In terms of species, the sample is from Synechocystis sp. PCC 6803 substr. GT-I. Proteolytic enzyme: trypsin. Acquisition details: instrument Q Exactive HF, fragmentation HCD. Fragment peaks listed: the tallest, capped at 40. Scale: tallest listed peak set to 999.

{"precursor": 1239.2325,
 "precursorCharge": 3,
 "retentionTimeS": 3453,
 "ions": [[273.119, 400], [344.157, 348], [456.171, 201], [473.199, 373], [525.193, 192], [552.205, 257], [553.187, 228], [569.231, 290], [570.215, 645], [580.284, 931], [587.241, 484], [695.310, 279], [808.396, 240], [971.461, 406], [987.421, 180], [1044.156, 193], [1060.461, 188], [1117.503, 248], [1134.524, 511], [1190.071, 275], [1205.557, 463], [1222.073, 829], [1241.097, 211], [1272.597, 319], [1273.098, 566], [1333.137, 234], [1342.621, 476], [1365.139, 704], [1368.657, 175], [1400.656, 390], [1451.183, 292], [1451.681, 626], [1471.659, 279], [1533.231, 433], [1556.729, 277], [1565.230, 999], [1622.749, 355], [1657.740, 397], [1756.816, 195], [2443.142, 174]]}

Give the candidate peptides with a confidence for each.
TGNAENPMTAGQTPLLTM[Oxidation]DVWEHAYYLDYQNR - very high

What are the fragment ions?
273.119 b(3), 344.157 b(4), 456.171 b(5)-NH3, 473.199 b(5), 569.231 b(6)-H2O, 570.215 b(6)-NH3, 580.284 y(4), 587.241 b(6), 695.310 y(5), 808.396 y(6), 971.461 y(7), 987.421 b(10), 1060.461 y(16)²⁺, 1117.503 y(8)-NH3, 1134.524 y(8), 1190.071 y(19)-CH4SO²⁺, 1205.557 y(9), 1222.073 y(19)²⁺, 1272.597 y(20)²⁺, 1273.098 y(20)²⁺ 13C, 1333.137 y(22)-CH4SO²⁺, 1342.621 y(10), 1365.139 y(22)²⁺, 1368.657 y(23)-CH4SO²⁺, 1400.656 y(23)²⁺, 1451.183 y(24)²⁺, 1451.681 y(24)²⁺ 13C, 1471.659 y(11), 1533.231 y(26)-CH4SO²⁺, 1565.230 y(26)²⁺, 1657.740 y(12), 1756.816 y(13), 2443.142 y(19)

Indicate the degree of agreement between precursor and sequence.
Using the theoretical m/z of 1239.2312, one obtains an error of +1.0 ppm.

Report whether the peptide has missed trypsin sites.
Missed cleavages: none.

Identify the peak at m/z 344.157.
m/z 344.157, ion b(4), the first 4 residues (TGNA), charge 1+.